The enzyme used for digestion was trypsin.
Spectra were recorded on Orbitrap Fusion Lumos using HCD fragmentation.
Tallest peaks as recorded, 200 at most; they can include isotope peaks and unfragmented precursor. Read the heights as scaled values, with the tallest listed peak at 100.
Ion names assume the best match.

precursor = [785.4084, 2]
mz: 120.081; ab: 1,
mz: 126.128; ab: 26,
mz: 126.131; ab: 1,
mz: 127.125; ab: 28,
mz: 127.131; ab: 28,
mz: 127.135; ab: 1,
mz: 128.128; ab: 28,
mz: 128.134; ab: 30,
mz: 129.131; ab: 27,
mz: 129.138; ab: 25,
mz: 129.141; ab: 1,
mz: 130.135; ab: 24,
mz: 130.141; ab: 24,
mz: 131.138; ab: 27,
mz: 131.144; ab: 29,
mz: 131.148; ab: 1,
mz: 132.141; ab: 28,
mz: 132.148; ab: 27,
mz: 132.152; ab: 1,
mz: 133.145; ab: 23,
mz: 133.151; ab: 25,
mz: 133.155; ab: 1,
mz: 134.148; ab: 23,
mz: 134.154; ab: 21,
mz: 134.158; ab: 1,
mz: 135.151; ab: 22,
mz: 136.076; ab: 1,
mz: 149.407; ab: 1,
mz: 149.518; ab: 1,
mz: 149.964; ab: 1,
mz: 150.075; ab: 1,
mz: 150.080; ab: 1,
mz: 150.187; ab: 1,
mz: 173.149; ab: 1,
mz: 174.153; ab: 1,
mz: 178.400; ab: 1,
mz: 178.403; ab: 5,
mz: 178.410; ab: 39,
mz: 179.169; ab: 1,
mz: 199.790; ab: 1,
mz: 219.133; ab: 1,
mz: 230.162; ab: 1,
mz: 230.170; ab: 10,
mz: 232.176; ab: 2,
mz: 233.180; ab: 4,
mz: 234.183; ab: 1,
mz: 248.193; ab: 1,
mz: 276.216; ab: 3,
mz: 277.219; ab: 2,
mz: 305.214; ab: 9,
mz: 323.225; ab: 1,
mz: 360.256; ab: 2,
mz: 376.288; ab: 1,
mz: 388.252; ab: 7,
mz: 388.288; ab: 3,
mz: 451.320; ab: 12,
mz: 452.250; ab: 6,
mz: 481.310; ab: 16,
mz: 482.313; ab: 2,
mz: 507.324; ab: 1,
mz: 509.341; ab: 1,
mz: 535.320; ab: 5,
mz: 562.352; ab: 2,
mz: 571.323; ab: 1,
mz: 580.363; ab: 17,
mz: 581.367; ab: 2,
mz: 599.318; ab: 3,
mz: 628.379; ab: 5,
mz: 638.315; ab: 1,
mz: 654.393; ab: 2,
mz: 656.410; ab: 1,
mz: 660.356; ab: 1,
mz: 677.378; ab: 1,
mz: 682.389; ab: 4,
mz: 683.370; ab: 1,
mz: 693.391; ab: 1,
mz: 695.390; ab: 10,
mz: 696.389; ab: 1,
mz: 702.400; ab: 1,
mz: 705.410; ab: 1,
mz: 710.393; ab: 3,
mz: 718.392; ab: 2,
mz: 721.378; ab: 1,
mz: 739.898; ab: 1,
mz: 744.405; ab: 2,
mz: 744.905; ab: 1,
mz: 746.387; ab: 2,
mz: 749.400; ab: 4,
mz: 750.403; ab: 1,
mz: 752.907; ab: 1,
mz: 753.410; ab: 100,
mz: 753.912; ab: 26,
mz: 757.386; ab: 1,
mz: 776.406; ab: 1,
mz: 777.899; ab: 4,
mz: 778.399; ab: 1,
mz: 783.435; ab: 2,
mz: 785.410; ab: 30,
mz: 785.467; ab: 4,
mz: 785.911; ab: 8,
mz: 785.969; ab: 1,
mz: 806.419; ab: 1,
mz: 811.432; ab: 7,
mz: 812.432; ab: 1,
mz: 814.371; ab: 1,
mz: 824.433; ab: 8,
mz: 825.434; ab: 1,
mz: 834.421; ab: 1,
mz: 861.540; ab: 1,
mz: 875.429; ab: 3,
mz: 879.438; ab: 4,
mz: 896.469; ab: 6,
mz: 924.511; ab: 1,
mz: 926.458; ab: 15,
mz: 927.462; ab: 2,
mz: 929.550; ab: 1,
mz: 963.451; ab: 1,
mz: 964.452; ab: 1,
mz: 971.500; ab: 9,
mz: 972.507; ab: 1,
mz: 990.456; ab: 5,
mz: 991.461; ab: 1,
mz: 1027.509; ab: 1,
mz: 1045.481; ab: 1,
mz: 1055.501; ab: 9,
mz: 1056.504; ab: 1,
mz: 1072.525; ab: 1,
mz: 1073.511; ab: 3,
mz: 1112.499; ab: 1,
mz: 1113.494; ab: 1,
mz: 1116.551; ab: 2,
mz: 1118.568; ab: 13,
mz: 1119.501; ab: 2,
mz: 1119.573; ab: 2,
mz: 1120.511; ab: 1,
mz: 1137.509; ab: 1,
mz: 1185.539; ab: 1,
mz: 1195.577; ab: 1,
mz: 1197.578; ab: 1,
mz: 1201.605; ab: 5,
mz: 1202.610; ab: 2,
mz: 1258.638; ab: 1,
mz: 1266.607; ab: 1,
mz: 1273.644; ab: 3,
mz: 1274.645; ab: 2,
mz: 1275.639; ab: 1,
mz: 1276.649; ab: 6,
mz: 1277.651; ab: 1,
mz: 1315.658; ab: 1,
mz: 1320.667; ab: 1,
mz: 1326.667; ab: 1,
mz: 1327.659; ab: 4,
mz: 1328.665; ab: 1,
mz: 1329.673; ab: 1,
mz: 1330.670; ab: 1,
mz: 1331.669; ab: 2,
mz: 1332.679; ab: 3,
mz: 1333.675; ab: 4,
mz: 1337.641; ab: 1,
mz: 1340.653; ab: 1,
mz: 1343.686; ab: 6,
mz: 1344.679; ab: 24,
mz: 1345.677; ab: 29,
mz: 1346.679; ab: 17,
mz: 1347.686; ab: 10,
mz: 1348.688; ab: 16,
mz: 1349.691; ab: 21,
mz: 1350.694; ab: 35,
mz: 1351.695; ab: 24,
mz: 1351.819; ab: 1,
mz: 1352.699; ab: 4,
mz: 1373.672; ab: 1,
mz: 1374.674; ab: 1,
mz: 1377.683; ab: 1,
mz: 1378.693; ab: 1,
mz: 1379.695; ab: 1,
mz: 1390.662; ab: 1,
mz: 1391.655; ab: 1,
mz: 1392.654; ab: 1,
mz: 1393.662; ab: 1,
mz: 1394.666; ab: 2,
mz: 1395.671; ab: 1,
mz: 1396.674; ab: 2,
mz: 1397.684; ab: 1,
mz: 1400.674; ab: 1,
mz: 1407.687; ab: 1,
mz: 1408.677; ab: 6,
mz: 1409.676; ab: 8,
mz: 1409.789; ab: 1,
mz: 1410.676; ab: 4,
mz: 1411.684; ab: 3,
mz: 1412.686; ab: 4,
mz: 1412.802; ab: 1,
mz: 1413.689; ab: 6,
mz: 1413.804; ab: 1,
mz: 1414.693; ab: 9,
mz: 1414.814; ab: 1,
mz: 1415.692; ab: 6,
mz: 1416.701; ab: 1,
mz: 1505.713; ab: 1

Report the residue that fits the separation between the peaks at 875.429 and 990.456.
It works out to 115.027, which fits aspartate (D) (residue mass 115.027).

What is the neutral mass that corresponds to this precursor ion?
By the relation M = (m/z − 1.00728) × 2, M is 1568.802 Da.

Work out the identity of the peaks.
451.320 -> y1 +K(tmtpro); 580.363 -> y2 +E; 695.390 -> y3 +D; 824.433 -> y4 +E; 971.500 -> y5 +F; 1118.568 -> y6 +F; 452.250 -> b1 +(tmtpro)-M(ox); 599.318 -> b2 +F; 746.387 -> b3 +F; 875.429 -> b4 +E; 990.456 -> b5 +D; 1119.501 -> b6 +E; 562.352 -> y2-H2O; 677.378 -> y3-H2O; 806.419 -> y4-H2O; 535.320 -> b2-CH4SO; 682.389 -> b3-CH4SO; 811.432 -> b4-CH4SO; 926.458 -> b5-CH4SO; 1055.501 -> b6-CH4SO; 571.323 -> a2; 718.392 -> a3; 753.410 -> precursor-CH4SO++; 776.406 -> precursor-H2O++; 785.410 -> precursor++; 120.081 -> imm F; 305.214 -> whole tag; 126.128 -> tag reporter; 126.131 -> tag reporter; 127.125 -> tag reporter; 127.131 -> tag reporter; 127.135 -> tag reporter; 128.128 -> tag reporter; 128.134 -> tag reporter; 129.131 -> tag reporter; 129.138 -> tag reporter; 129.141 -> tag reporter; 130.135 -> tag reporter; 130.141 -> tag reporter; 131.138 -> tag reporter; 131.144 -> tag reporter; 131.148 -> tag reporter; 132.141 -> tag reporter; 132.148 -> tag reporter; 132.152 -> tag reporter; 133.145 -> tag reporter; 133.151 -> tag reporter; 133.155 -> tag reporter; 134.148 -> tag reporter; 134.154 -> tag reporter; 134.158 -> tag reporter; 135.151 -> tag reporter; 581.367 -> y2 isotope; 696.389 -> y3 isotope; 753.912 -> precursor-CH4SO++ isotope; 785.911 -> precursor++ isotope; 812.432 -> b4-CH4SO isotope; 825.434 -> y4 isotope; 927.462 -> b5-CH4SO isotope; 972.507 -> y5 isotope; 991.461 -> b5 isotope; 1056.504 -> b6-CH4SO isotope; 1119.573 -> y6 isotope; 1120.511 -> b6 isotope

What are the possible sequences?
(tmtpro)-M(ox)FFEDEK(tmtpro)
Assignment confidence: almost certain

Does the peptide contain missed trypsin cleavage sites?
None were missed.